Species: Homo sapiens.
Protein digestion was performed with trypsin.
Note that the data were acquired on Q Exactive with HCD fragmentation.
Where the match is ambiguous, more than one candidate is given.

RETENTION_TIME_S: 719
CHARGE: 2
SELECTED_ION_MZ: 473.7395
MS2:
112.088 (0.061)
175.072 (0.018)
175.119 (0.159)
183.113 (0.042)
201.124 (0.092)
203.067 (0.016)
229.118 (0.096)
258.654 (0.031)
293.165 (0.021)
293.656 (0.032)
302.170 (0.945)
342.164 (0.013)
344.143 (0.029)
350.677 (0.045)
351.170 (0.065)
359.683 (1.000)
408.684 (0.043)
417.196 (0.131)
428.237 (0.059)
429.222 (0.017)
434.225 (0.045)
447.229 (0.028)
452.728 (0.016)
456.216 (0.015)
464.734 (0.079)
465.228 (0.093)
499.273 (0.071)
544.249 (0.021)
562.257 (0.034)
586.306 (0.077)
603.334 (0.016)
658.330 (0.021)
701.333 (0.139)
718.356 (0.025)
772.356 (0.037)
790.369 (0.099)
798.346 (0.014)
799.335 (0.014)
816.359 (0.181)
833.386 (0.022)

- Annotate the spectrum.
  112.088: imm R-NH3, 175.072: internal DS-CO, 175.119: y1, 201.124: a2, 203.067: internal DS, 229.118: b2, 258.654: y4++, 293.165: y5-H2O++, 293.656: y5-NH3++, 302.170: y5++, 344.143: b3, 350.677: y6-H2O++, 351.170: y6-NH3++, 359.683: y6++, 408.684: y7-NH3++, 417.196: y7++, 428.237: y3-NH3, 429.222: internal SANR, 464.734: precursor-H2O++, 465.228: precursor-NH3++, 499.273: y4-NH3, 586.306: y5-NH3, 603.334: y5, 701.333: y6-NH3, 718.356: y6, 772.356: b7, 816.359: y7-NH3, 833.386: y7

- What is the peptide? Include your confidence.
  LDDSANRR (confidence 99%)

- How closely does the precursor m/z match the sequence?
  The theoretical value, m/z 473.7387, yields a relative error of +1.7 ppm.